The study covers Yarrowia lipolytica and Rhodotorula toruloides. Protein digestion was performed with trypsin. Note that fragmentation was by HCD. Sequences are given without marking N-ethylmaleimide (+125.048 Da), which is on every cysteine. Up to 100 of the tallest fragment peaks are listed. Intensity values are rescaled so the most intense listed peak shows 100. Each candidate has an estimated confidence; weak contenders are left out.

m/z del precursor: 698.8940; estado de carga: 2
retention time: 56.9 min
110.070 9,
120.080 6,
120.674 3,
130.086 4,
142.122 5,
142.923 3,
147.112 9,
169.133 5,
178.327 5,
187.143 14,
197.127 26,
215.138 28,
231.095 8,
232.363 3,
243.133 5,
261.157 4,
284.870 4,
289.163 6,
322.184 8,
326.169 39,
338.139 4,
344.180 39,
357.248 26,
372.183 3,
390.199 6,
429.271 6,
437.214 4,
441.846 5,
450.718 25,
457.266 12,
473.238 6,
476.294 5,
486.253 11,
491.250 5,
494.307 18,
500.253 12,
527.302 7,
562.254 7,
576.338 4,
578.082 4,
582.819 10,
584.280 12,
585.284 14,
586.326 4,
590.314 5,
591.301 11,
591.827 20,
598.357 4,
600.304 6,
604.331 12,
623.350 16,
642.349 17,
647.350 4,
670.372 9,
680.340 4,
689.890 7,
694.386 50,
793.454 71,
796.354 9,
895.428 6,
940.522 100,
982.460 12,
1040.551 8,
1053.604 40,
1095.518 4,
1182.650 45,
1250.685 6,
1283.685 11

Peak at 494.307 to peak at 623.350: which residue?
The difference is 129.043, which corresponds to glutamate (E), residue mass 129.043.

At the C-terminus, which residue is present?
K (lysine).

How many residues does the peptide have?
Its length is 12 residues.

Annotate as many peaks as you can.
y8+ at 940.52, y7+ at 793.45, y6+ at 694.39, y10+ at 1182.65, y9+ at 1053.60, b3-H2O+ at 326.17, b3+ at 344.18, b2+ at 215.14, y3+ at 357.25, b2-H2O+ at 197.13, y10++ at 591.83, y4+ at 494.31, y11++ at 642.35, y5+ at 623.35, a2+ at 187.14, b5+ at 604.33, b4+ at 457.27, y11+ at 1283.69, y10-H2O++ at 582.82, y1+ at 147.11, imm H at 110.07, int TE at 231.10, precursor-H2O++ at 689.89, y9++ at 527.30, a4+ at 429.27, b11+ at 1250.69, int ELF at 390.20, imm F at 120.08, int TELF at 491.25, y4-H2O+ at 476.29, int EL at 243.13, b5-H2O+ at 586.33, int LF at 261.16, a5+ at 576.34, int VAEH at 437.21, y1-NH3+ at 130.09

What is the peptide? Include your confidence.
LTELFVAEHPIK (very strong)

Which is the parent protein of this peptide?
Sodium/calcium exchanger protein-domain containing protein (AAT19DRAFT_8592, A0A2T0AHQ4, Rhodotorula toruloides), residues 114 to 125 (not unique: other genes encoding it, 3).

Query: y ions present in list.
y1, y3, y4, y5, y6, y7, y8, y9, y10 and y11.

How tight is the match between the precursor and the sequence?
The m/z should be 698.8954 in theory, so the error is -2.0 ppm.